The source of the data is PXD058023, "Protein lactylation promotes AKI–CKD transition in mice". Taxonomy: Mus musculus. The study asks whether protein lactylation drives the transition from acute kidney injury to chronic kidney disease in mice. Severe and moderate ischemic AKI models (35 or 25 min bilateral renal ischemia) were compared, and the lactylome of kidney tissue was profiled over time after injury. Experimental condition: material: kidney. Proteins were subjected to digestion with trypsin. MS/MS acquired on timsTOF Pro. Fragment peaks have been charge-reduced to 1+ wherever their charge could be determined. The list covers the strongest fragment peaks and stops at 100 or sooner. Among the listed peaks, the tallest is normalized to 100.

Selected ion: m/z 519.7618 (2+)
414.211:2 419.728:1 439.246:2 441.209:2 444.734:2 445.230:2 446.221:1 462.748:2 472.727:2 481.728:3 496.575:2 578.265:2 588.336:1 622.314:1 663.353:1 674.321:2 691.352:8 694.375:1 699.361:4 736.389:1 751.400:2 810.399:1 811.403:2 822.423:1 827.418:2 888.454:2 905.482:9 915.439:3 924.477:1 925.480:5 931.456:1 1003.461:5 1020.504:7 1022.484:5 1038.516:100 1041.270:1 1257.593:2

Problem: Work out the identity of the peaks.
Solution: 1038.516: precursor+ | 905.482: b7+ | 691.352: b6+ | 699.361: y5+ | 827.418: y6+ | 462.748: y7++ | 578.265: b5+ | 888.454: b7-NH3+ | 674.321: b6-NH3+ | 414.211: y6++ | 441.209: b4+ | 444.734: b7-NH3++ | 810.399: y6-NH3+ | 663.353: a6+ | 924.477: y7+

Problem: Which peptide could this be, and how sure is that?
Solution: NPQTHLK[hydroxyisobutyryl]D
Certainty: high

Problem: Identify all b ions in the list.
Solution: b4, b5, b6 and b7.